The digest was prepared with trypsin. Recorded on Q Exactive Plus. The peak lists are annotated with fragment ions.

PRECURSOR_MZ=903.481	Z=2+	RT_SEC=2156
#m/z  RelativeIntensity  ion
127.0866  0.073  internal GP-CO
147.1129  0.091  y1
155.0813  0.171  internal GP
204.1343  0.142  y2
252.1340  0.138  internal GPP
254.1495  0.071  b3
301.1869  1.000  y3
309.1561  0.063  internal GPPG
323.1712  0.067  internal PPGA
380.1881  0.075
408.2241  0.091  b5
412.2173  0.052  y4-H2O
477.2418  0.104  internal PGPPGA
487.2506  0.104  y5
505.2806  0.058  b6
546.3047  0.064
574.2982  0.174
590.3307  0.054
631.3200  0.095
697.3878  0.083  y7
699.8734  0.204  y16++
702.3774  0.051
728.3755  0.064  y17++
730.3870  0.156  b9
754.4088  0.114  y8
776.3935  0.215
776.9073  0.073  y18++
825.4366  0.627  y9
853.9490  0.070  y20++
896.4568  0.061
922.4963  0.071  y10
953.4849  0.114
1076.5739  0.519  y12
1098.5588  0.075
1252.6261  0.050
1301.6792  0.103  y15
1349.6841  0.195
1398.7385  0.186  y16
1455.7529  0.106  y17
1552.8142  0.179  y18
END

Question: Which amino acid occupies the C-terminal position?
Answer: K, lysine.

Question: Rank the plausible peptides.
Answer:
#1 VGPPGPPGAPGPAGPLGEPGK	99%

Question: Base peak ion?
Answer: Ion: y3. m/z: 301.1869. Corresponds to the last 3 residues (PGK), charge 1+.

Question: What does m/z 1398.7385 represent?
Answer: mz=1398.7385; ion=y16; description=the last 16 residues (PPGAPGPAGPLGEPGK), charge 1+